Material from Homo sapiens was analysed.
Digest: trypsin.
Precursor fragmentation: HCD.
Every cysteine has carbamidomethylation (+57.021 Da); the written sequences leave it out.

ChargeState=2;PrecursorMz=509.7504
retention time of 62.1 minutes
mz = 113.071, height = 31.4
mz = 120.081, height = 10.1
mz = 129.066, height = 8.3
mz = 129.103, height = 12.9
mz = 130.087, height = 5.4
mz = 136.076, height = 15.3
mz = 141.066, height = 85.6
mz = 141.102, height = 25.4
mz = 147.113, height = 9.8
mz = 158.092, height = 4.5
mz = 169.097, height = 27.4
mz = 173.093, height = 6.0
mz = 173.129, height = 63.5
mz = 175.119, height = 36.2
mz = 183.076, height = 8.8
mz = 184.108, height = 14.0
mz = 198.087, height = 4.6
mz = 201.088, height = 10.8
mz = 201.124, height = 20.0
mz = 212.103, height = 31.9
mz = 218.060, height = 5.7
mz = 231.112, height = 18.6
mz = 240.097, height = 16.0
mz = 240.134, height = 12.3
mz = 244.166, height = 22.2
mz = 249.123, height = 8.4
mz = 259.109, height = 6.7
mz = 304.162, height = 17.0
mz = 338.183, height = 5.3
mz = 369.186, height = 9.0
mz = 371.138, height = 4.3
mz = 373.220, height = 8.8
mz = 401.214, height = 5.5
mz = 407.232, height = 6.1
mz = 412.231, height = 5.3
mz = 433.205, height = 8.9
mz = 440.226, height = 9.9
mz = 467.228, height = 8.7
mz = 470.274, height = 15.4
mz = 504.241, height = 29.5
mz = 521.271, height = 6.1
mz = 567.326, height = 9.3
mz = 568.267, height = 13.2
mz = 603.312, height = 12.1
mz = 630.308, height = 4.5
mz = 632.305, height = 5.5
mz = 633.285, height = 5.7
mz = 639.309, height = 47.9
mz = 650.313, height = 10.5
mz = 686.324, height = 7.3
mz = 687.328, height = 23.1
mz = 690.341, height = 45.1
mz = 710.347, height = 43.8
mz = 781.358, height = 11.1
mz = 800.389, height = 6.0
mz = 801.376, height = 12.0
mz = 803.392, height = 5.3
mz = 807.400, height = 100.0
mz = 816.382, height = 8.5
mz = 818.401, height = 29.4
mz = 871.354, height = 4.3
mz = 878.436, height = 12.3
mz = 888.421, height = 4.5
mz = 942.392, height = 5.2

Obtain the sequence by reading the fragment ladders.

The precursor's neutral mass is 1017.486 Da, given m/z 509.7504 and charge 2+.

y ladder from the C-terminus, baseline water + proton = 19.018:
y1 175.119: +156.101 = R
y2 304.162: +129.043 = E
y3 467.228: +163.066 = Y
y4 568.267: +101.039 = T
y5 639.309: +71.042 = A
y6 710.347: +71.038 = A
y7 807.400: +97.053 = P
y8 878.436: +71.036 = A
From the last y ion up to MH+: 140.06 = P with the terminal +43.01

b ladder (N-terminus first), start = proton (1.007):
b1 141.066: +140.059 = P with the terminal +43.01
b2 212.103: +71.037 = A

The assignment is [Carbamyl]-PAPAATYER, and calculation gives its mass as 1017.488 Da.

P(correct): 99%
Explained peaks:
y7: 807.40
b1: 141.07
y5: 639.31
y6: 710.35
y1: 175.12
b2: 212.10
a1: 113.07
internal AP: 169.10
internal AP-CO: 141.10
y2: 304.16
immonium Y: 136.08
a2: 184.11
y4: 568.27
internal APA: 240.13
y8: 878.44
y3: 467.23
internal AT: 173.09
internal PAATYE: 633.29
y1-NH3: 158.09